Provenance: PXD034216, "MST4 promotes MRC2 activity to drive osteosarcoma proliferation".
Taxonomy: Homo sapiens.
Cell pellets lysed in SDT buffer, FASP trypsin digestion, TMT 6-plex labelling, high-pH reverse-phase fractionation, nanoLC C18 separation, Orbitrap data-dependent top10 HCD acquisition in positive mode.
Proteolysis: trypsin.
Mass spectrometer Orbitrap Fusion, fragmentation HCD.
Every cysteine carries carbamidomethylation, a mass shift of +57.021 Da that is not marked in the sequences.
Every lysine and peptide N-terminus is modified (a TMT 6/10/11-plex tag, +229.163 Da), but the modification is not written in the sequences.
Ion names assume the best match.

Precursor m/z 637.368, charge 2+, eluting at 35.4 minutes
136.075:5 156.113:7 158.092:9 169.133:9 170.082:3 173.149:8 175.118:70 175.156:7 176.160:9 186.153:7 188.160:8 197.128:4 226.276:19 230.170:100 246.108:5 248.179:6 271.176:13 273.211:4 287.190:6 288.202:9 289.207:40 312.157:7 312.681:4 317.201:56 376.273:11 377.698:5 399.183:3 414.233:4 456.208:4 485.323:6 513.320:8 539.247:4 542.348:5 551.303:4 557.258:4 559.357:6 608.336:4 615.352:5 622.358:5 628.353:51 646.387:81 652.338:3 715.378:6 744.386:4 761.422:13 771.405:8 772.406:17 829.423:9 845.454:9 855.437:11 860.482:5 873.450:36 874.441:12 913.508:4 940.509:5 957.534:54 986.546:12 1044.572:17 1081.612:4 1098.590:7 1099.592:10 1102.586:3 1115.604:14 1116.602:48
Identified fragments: {"175.118": "y(1)", "288.202": "y(2)", "559.357": "y(5)", "646.387": "y(6)", "761.422": "y(7)", "860.482": "y(8)", "957.534": "y(9)", "317.201": "b(1)", "513.320": "b(3)", "628.353": "b(4)", "715.378": "b(5)", "772.406": "b(6)", "873.450": "b(7)", "986.546": "b(8)", "158.092": "y(1)-NH3", "271.176": "y(2)-NH3", "744.386": "y(7)-NH3", "940.509": "y(9)-NH3", "855.437": "b(7)-H2O", "1081.612": "b(9)-H2O", "289.207": "a(1)", "485.323": "a(3)", "845.454": "a(7)", "169.133": "internal-PV-CO", "197.128": "internal-PV", "246.108": "internal-SGT", "312.157": "internal-PVD", "456.208": "internal-PVDSG", "557.258": "internal-PVDSGT", "230.170": "cleaved tag"}
Call: SPVDSGTILR
Probability correct: 99%
Calculated monoisotopic mass: 1272.7241 Da
Cleavages seen: 9 of 9
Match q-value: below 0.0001
Source protein: Centromere protein F (CENPF, P49454)
Position in protein: 3054-3063
Observed mass: 1272.721 Da
Order taken from the database: none